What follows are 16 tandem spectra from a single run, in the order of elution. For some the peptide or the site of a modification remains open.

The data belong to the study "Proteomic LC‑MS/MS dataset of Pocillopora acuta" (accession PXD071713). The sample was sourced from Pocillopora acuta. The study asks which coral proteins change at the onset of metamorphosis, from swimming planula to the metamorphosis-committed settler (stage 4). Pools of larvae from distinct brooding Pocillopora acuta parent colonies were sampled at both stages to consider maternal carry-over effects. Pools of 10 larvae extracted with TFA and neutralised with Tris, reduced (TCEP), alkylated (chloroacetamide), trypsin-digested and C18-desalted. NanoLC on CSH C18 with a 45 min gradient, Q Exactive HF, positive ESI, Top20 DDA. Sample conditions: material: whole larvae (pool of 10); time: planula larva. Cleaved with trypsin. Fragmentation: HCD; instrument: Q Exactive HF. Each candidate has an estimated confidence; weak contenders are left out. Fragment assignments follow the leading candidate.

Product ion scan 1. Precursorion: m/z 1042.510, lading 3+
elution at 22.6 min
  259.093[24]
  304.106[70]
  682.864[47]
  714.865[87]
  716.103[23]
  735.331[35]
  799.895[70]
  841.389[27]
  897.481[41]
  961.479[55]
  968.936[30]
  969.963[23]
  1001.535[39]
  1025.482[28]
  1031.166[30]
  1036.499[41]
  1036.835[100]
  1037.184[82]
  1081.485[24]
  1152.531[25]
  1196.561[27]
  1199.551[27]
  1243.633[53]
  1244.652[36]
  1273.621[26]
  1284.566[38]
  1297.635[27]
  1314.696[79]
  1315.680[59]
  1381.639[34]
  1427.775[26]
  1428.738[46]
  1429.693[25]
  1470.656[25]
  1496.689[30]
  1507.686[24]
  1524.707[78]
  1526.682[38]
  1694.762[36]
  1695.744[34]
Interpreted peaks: y9 at 1001.54, y11 +NQ at 1243.63, y12 +A at 1314.70, y13 +L at 1427.78, b11 at 1284.57, b13++ +NA at 735.33, y12-NH3 at 1297.64, b10-NH3 at 1152.53, b15-NH3++ at 841.39, b22-H2O++ at 1196.56, p-H2O+++ at 1036.50, p-NH3+++ at 1036.84
ID: QAEQERQEAVDNATQLANQNNGLTQAKR (60%)

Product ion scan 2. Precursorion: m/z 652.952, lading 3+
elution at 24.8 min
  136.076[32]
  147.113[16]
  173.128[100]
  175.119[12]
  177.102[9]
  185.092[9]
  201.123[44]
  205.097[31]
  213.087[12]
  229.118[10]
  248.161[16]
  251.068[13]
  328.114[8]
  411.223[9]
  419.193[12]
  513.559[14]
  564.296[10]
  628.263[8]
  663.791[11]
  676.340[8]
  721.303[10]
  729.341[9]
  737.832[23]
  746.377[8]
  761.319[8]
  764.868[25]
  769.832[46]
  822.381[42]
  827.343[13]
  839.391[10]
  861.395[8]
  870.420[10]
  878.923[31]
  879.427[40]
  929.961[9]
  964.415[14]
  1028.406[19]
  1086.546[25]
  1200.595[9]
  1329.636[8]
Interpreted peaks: y1 +R at 175.12, y5 at 564.30, y9 at 1028.41, y11++ +NL at 628.26, y12++ +A at 663.79, y13++ +D at 721.30, y14++ +P at 769.83, y15++ +D at 827.34, b2 +FG at 205.10, b4 +VD at 419.19, b14++ at 761.32, y9-CH4SO at 964.42, y14-CH4SO++ at 737.83, a2 at 177.10, internal-DPD at 328.11
ID: FGVDPDANLSDM[+15.9949]DKACSR (90%)
Looks chimeric with: SLIDAQENPKDATYYTK/3 at m/z 652.99, with y1 at 147.11, b2 at 201.12, y2 at 248.16, y3 at 411.22, y7 at 861.40, y9 at 1086.55, y11 at 1329.64

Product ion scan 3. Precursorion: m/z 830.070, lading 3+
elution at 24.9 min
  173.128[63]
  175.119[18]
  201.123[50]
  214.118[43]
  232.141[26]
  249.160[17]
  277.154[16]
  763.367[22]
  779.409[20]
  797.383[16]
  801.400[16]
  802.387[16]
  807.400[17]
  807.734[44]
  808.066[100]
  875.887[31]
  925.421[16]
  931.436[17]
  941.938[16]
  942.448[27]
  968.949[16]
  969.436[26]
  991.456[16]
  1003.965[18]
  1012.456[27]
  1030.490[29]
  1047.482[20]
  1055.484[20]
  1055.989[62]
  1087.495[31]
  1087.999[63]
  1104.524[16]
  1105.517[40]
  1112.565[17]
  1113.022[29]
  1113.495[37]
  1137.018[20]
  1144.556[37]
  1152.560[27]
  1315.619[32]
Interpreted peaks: y1 +R at 175.12, y6 at 779.41, y8 +YY at 1105.52, y17++ at 1030.49, y18++ +D at 1088.00, y19++ +I at 1144.56, y19+++ at 763.37, b2 +SL at 201.12, a2 at 173.13
ID: SLIDAQENPKDATYYTKVM[Oxidation]ER (90%)
Theoretical neutral mass: 2487.1952 Da; Order not fixed by the main ion series: S1-L2, A5-T13, T16-E20

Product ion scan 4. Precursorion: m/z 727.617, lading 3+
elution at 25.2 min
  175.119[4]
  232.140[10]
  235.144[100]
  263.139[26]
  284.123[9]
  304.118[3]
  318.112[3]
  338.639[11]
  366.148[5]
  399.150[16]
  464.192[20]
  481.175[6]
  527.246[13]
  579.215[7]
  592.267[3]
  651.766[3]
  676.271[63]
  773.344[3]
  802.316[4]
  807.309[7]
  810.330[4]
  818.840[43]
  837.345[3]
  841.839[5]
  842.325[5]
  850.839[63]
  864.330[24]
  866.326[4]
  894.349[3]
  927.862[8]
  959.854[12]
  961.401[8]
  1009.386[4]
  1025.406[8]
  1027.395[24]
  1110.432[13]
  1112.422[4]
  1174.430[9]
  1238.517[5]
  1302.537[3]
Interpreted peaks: y1 +R at 175.12, y2 +G at 232.14, y4 +CE at 464.19, y5 +D at 579.22, y6 +P at 676.27, y6++ at 338.64, y7 +M at 807.31, y8 +G at 864.33, y9 +Y at 1027.40, y10 +M[+15.9949] at 1174.43, y11 +K at 1302.54, y11++ at 651.77, y14++ +GED at 802.32, y15++ +P at 850.84, y17++ +CD at 959.85, y18++ +V at 1009.39, b2 +YV at 263.14, b3 +C at 366.15, b4 +D at 481.18, y10-CH4SO at 1110.43, y15-CH4SO++ at 818.84, y15-H2O++ at 841.84, y15-NH3++ at 842.33, y17-CH4SO++ at 927.86, a2 at 235.14, internal-PGE at 284.12, internal-VCD at 318.11, internal-DPGE at 399.15, internal-PGEDK at 527.25
ID: YVCDPGEDKM[+15.9949]YGMPDCEGR (90%)

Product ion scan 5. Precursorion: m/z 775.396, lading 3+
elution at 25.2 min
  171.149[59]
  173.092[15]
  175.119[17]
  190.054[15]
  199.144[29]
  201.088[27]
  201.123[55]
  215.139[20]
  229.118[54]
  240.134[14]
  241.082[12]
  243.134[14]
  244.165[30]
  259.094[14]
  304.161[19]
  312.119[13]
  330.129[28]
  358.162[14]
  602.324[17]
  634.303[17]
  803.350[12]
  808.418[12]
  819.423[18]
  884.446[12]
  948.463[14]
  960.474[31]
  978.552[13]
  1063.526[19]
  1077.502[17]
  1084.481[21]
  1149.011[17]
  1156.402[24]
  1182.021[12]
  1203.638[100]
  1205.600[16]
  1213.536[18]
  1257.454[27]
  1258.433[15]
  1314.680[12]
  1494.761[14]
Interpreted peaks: y2 +PK at 244.17, y7 at 808.42, y11 at 1203.64, y11++ at 602.32, y13 +YQ at 1494.76, y16++ +TTA at 884.45, y20++ at 1063.53, b2 +VV at 199.14, y12-NH3 at 1314.68, a2 at 171.15
ID: VVSAEATTAYQPQGLGKYSEPK (90%)
Theoretical neutral mass: 2323.1696 Da; Order not fixed by the main ion series: S3-A6, T7-A9, Y10-Q11, P12-L15, G16-E20, P21-K22

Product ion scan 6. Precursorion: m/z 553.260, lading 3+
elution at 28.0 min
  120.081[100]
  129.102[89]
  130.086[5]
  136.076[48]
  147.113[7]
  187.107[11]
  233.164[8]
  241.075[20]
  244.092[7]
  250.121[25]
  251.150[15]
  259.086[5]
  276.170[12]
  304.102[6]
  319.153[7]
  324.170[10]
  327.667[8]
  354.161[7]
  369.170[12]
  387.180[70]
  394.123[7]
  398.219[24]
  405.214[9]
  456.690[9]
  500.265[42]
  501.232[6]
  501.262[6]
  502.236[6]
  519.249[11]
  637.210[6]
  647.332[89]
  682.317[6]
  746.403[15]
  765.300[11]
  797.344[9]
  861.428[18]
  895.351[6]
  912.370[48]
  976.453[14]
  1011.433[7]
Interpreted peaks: y1 +K at 147.11, y2 +C at 250.12, y3 +H at 387.18, y4 +I at 500.27, y5 +F at 647.33, y5++ at 324.17, y6 +V at 746.40, y7 +D at 861.43, y8 +D at 976.45, b2 +FK at 276.17, b3 +E at 405.21, b4 +N at 519.25, b5 +Y at 682.32, b6 +D at 797.34, b7 +D at 912.37, b7++ at 456.69, b8 +V at 1011.43, y1-H2O at 129.10, y1-NH3 at 130.09, y3-H2O at 369.17, b7-NH3 at 895.35, internal-HC at 241.08, internal-EN at 244.09, internal-IH at 251.15, internal-IHC at 354.16, internal-YDD at 394.12, internal-FIH at 398.22, immonium F at 120.08, immonium Y at 136.08
ID: FKENYDDVFIHCK (90%)

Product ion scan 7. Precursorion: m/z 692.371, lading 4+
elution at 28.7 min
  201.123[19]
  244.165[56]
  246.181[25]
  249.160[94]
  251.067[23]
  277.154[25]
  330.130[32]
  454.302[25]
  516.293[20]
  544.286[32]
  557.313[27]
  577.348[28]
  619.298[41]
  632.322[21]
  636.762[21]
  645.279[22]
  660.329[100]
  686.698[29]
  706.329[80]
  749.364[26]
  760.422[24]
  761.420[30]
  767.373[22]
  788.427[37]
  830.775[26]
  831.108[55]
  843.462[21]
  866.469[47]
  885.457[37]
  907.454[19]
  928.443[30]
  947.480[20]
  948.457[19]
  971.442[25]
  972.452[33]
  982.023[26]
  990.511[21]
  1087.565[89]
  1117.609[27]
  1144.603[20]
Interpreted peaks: y2 +PK at 244.17, y9 at 990.51, y10 +P at 1087.57, y10++ at 544.29, y17++ at 982.02, y20++ +SAL at 1117.61, y24+++ at 830.78, b2 +IY at 277.15, y21-NH3++ at 1144.60, a2 at 249.16, internal-DVD at 330.13, y24+++ isotope at 831.11
ID: IYGAGASALYDKVEIKPSDVDKTTPK (60%)

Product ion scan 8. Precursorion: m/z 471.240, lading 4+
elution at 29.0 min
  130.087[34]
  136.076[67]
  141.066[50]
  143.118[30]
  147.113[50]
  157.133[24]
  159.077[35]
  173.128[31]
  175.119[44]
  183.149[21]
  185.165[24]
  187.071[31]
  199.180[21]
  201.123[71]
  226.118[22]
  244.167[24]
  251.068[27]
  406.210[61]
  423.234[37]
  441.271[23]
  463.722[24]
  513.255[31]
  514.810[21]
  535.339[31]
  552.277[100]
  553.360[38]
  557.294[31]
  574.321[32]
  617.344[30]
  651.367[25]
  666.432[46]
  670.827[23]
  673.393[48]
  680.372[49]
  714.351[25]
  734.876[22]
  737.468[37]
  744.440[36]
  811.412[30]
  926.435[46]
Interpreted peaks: y1 +R at 175.12, y3 +FT at 423.23, y4 +E at 552.28, y5 +K at 680.37, y6 +M at 811.41, y6++ at 406.21, y7 +D at 926.44, y7++ at 463.72, y8++ +V at 513.26, y11++ +DSL at 670.83, y12++ +K at 734.88, b2 +AD at 187.07, a2 at 159.08
ID: ADINKDSLVDMKEFTR (99%)
Theoretical neutral mass: 1880.9302 Da; Order not fixed by the main ion series: A1-D2, I3-N4, D6-L8, F14-T15

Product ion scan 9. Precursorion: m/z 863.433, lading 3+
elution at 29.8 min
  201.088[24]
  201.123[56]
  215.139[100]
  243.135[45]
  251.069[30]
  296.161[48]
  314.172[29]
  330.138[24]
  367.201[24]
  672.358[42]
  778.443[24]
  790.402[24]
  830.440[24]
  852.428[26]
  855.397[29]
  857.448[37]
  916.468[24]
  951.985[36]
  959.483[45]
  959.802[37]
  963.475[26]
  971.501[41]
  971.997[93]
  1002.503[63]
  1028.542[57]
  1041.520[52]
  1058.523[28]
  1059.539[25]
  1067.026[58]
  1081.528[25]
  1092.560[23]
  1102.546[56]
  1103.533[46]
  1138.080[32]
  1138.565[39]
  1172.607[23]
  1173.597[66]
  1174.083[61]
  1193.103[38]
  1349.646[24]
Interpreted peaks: y9 at 1059.54, y15++ at 852.43, y16++ +Q at 916.47, y17++ +A at 951.99, y18++ +T at 1002.50, y19++ +E at 1067.03, y20++ +A at 1102.55, y21++ +A at 1138.08, y22++ +A at 1173.60, b2 +EI at 243.14, b3 +A at 314.17, y2-NH3 at 201.12, y9-H2O at 1041.52, y19-NH3++ at 1058.52, b3-H2O at 296.16, b4-H2O at 367.20, a2 at 215.14, internal-AE at 201.09
ID: EIAAAETAQQTASEKFEHISEVAK (90%)
Theoretical neutral mass: 2587.2766 Da; Order not fixed by the main ion series: E1-I2, Q10-K15, F16-K24

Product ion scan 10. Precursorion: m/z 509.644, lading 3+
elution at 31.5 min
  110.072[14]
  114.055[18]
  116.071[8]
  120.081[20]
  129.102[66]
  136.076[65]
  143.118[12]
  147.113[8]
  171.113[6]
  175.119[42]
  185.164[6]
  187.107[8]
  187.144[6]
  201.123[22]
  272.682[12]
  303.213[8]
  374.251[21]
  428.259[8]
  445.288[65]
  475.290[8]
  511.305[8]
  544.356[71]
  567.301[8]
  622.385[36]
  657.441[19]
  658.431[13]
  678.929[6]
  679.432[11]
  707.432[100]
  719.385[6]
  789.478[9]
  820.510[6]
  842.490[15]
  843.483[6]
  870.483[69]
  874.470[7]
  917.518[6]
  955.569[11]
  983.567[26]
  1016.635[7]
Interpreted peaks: y1 +R at 175.12, y2 +K at 303.21, y3 +A at 374.25, y4 +A at 445.29, y5 +V at 544.36, y5++ at 272.68, y6 +I at 657.44, y7 +Y at 820.51, y9 +PV at 1016.64, y11++ +AR at 622.39, y12++ +L at 678.93, b1 +[Acetyl]-A at 114.06, b8 at 870.48, b9 +I at 983.57, y4-NH3 at 428.26, a8 at 842.49, a9 at 955.57, internal-GL-CO at 143.12, internal-GL at 171.11, internal-VYIV at 475.29, immonium Y at 136.08
ID: [Acetyl]-AGLARPVYIVAAKR (99%)
Theoretical neutral mass: 1525.9093 Da; Order not fixed by the main ion series: A4-R5, P6-V7

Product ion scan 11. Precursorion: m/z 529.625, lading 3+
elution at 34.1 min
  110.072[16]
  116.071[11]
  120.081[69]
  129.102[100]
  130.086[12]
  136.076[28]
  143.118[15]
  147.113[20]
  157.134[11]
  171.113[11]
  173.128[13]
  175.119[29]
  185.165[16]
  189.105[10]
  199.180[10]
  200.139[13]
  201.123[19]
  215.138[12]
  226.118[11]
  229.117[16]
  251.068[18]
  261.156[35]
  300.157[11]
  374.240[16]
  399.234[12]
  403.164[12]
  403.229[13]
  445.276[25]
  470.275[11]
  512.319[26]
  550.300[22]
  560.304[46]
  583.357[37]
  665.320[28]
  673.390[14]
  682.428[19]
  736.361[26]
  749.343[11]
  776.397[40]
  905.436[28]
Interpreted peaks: y1 +K at 147.11, y2 +N at 261.16, y3 +L at 374.24, y4 +A at 445.28, y5 +D at 560.30, y6 +L at 673.39, y7 +C at 776.40, y8 +E at 905.44, b2 +AK at 200.14, b4 +AQ at 399.23, b5 +I at 512.32, b6 +A at 583.36, b7 +V at 682.43, y1-H2O at 129.10, y1-NH3 at 130.09, internal-AVE at 300.16, internal-AVEC at 403.16
ID: AKAQIAVECLDALNK (90%)
Looks chimeric with: TKDFEQVADFIDR/3 at m/z 528.60, with y1 at 175.12, y3 at 403.23, y4 at 550.30, y6 at 736.36, b6 at 749.34

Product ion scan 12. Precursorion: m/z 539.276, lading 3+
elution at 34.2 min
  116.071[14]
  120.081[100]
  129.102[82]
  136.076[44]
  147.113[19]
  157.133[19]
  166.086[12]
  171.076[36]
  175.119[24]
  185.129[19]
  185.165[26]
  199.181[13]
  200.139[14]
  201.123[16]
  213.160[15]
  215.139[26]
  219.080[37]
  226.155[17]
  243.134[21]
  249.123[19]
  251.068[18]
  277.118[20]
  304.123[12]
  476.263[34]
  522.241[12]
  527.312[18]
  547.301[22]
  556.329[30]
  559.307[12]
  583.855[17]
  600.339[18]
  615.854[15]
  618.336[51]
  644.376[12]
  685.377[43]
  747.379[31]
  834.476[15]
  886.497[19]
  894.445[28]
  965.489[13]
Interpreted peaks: y1 +R at 175.12, y5 at 644.38, y7 +EL at 886.50, y9++ +PK at 556.33, y12++ +SGN at 685.38, a2 at 219.08
ID: DMSGNPKELQDLLR (90%)
Theoretical neutral mass: 1614.8036 Da; Order not fixed by the main ion series: D1-M2, S3-N5, P6-K7, E8-L9, Q10-L13

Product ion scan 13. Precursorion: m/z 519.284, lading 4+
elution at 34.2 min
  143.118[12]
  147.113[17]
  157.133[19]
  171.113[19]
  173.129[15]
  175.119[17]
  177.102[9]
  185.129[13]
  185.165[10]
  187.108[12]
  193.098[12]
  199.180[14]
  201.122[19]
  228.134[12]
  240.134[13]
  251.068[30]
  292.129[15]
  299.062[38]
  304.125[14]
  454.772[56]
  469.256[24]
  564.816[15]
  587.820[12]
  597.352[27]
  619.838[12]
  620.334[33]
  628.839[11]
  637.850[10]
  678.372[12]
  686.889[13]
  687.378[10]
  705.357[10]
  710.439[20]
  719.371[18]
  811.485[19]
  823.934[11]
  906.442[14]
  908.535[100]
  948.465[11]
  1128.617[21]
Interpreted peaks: y1 +R at 175.12, y3 +FF at 469.26, y4 +K at 597.35, y5 +L at 710.44, y6 +T at 811.49, y7 +P at 908.54, y7++ at 454.77, y9 +GY at 1128.62, y9++ at 564.82, y10++ +Q at 628.84, y11++ +V at 678.37, y13++ +YQ at 823.93, b2 +LG at 171.11, b6 at 719.37, y10-H2O++ at 619.84, y10-NH3++ at 620.33, a2 at 143.12, internal-QV at 228.13, internal-YQ at 292.13
ID: LGEKYQVQGYPTLKFFR (99%)
Theoretical neutral mass: 2073.1047 Da; Order not fixed by the main ion series: L1-G2, E3-K4, Y5-Q6, G9-Y10

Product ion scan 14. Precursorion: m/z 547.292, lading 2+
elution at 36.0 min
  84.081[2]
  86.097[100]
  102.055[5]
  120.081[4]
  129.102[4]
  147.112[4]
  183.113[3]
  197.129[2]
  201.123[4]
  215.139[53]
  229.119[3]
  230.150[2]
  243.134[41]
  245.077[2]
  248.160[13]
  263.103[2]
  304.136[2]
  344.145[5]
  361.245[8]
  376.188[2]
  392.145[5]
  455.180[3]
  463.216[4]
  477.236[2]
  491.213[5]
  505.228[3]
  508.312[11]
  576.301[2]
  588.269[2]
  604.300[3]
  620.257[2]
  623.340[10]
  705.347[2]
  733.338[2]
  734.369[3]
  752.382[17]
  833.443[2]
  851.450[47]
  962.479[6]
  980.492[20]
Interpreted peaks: y1 +K at 147.11, y2 +T at 248.16, y3 +L at 361.25, y4 +F at 508.31, y5 +D at 623.34, y6 +E at 752.38, y7 +V at 851.45, y8 +E at 980.49, b2 +IE at 243.13, b6 at 733.34, y1-H2O at 129.10, y2-H2O at 230.15, y6-H2O at 734.37, y7-H2O at 833.44, y8-H2O at 962.48, a2 at 215.14, a6 at 705.35, internal-EV-CO at 201.12, internal-EV at 229.12, internal-ED at 245.08, internal-DF at 263.10, internal-VED at 344.15, internal-DFL at 376.19, internal-EDF at 392.15, internal-DFLT at 477.24, internal-VEDF at 491.21, internal-EDFL at 505.23, immonium K-NH3 at 84.08, immonium L/I at 86.10, immonium E at 102.06, immonium F at 120.08
ID: IEVEDFLTK (99%)
Theoretical neutral mass: 1092.5703 Da; Order not fixed by the main ion series: none

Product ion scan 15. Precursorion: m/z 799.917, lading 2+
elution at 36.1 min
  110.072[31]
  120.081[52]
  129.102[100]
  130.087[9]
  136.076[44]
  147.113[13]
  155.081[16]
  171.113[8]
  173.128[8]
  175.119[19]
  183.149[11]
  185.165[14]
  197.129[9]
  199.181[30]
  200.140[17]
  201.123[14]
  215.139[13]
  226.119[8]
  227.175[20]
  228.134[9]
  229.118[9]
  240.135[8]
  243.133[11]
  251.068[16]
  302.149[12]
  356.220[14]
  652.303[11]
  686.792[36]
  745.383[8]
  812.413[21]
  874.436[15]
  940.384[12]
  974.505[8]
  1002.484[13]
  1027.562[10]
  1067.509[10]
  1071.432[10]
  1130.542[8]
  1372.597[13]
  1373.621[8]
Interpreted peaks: y1 +R at 175.12, y6 at 745.38, y7 +E at 874.44, y8 +Q at 1002.48, y9 +Q at 1130.54, b2 +LL at 227.18, b3 +E at 356.22, a2 at 199.18
ID: LLELQQEVDDLQR (90%)
Theoretical neutral mass: 1597.8312 Da; Order not fixed by the main ion series: V8-Q12

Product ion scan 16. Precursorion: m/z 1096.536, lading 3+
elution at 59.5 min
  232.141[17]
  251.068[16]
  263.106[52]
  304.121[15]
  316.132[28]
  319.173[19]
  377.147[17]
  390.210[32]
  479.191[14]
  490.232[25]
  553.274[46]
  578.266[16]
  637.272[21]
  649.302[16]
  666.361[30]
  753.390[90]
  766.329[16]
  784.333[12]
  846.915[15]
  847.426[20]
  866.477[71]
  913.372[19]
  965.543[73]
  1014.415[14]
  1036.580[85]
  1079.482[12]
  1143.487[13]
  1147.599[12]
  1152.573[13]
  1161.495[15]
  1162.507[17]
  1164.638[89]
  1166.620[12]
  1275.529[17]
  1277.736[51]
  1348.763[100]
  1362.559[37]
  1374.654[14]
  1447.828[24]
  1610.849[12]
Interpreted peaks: y2 +GR at 232.14, y3 +S at 319.17, y4 +A at 390.21, y5 +Y at 553.27, y6 +L at 666.36, y7 +S at 753.39, y8 +L at 866.48, y9 +V at 965.54, y10 +A at 1036.58, y11 +Q at 1164.64, y12 +I at 1277.74, y13 +A at 1348.76, y14 +V at 1447.83, b3 +M[+15.9949]TQ at 377.15, b4 +I at 490.23, b5 +M[+15.9949] at 637.27, b6 +F at 784.33, b7 +E at 913.37, b9 +TF at 1161.50, b10 +N at 1275.53, y11-NH3 at 1147.60, b6-H2O at 766.33, b9-H2O at 1143.49, b9 isotope at 1162.51
ID: M[+15.9949]TQIM[+15.9949]FETFNCPAMYVAIQAVLSLYASGR (90%)